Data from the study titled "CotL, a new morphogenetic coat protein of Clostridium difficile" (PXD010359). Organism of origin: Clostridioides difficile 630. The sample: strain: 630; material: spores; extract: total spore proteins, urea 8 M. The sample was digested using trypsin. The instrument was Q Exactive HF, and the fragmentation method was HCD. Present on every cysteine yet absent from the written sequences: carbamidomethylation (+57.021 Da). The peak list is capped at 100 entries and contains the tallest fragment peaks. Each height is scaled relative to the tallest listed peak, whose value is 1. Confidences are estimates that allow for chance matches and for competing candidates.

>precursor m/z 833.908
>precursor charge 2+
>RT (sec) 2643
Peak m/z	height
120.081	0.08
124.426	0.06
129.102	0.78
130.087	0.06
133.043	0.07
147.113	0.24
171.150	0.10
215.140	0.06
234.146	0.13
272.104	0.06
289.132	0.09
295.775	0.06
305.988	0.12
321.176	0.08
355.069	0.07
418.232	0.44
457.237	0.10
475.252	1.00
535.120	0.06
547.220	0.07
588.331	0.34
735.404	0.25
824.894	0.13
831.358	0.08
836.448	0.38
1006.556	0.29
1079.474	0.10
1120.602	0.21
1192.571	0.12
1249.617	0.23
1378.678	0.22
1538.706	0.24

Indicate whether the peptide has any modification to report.
No, none.

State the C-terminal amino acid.
Lysine [K].

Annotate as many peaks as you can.
120.081 = F immonium, 129.102 = y1-H2O, 130.087 = y1-NH3, 133.043 = C(cam) immonium, 147.113 = y1, 215.140 = int(IT), 234.146 = y2, 272.104 = b2-NH3, 289.132 = b2, 321.176 = y3, 418.232 = y4, 457.237 = y5-H2O, 475.252 = y5, 547.220 = b4, 588.331 = y6, 735.404 = y7, 824.894 = p-H2O++, 831.358 = b7, 836.448 = y8, 1006.556 = y10, 1079.474 = b9, 1120.602 = y11, 1192.571 = b10, 1378.678 = y13, 1538.706 = y14

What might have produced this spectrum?
KCEENGITFIGPSSK
Estimated probability: 99%

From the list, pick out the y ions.
y1, y2, y3, y4, y5, y6, y7, y8, y10, y11, y13 and y14.

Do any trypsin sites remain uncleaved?
1, located after K1.

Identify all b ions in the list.
b2, b4, b7, b9 and b10.